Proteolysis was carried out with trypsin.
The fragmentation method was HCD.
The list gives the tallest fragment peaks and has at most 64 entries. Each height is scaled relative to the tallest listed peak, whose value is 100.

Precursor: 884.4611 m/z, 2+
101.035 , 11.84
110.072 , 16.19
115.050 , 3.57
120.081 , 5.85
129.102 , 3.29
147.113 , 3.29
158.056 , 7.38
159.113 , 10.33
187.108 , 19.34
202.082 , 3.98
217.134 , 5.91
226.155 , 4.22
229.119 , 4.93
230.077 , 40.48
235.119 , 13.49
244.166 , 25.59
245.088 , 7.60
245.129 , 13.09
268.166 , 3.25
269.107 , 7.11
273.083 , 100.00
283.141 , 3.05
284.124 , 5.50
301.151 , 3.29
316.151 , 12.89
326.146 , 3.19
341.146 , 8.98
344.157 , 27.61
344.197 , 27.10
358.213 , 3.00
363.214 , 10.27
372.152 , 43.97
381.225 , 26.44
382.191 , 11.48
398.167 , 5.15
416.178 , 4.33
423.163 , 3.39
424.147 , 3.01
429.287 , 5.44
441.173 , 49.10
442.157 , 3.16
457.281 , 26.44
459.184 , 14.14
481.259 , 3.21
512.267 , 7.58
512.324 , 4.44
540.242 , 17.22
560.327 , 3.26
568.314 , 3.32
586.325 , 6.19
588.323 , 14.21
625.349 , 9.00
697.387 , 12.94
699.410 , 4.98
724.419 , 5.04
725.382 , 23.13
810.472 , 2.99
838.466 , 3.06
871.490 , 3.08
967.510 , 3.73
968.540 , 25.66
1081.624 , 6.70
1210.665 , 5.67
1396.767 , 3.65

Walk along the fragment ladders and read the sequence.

Neutral mass 1766.908 Da (precursor m/z 884.4611, 2+).

Start at 19.018 (water plus a proton) and follow the y series from the C-terminus:
y1 147.113: +128.095 = K
y2 244.166: +97.053 = P
y3 381.225: +137.059 = H
y4 512.267: +131.042 = M
y5 625.349: +113.082 = L/I
y6 724.419: +99.070 = V
y7 871.490: +147.071 = F
y8 968.540: +97.050 = P
y9 1081.624: +113.084 = L/I
y10 1210.665: +129.041 = E
y12 1396.767: +186.102 = a gap (could be S + V, in either order)
From the final y ion to the whole peptide (MH+): 371.15 = a stretch of undetermined residues

Reading the b ions from the N-terminus, with a proton (1.007) as the start:
b1 101.035: +100.028 = G with the terminal +43.01
b2 158.056: +57.021 = G
b3 273.083: +115.027 = D
b4 372.152: +99.069 = V
b5 459.184: +87.032 = S

Across the two ladders, b 459.184 to the complement of y 1210.665: 99.07 = V

This spectrum was matched to (+43.01)-GGDVSVELPFVLMHPK, which has a computed mass of 1766.903 Da. Caveat: nothing in these steps tells L from I.

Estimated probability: 0.99
Peaks accounted for: 101.035 = b1; 110.072 = H immonium; 120.081 = F immonium; 129.102 = y1-H2O; 147.113 = y1; 158.056 = b2; 159.113 = int(VS-CO); 187.108 = int(VS); 217.134 = int(PF-CO); 226.155 = y2-H2O; 229.119 = int(VE); 235.119 = int(HP); 244.166 = y2; 245.088 = a3; 245.129 = int(PF); 269.107 = int(MH); 273.083 = b3; 316.151 = int(SVE); 344.157 = a4; 344.197 = int(PFV); 358.213 = int(LPF); 363.214 = y3-H2O; 372.152 = b4; 381.225 = y3; 382.191 = int(LMH); 441.173 = b5-H2O; 457.281 = int(LPFV); 459.184 = b5; 481.259 = int(VLMH); 512.267 = y4; 540.242 = b6-H2O; 588.323 = int(PFVLM); 625.349 = y5; 724.419 = y6; 725.382 = int(PFVLMH); 871.490 = y7; 968.540 = y8; 1081.624 = y9; 1210.665 = y10; 1396.767 = y12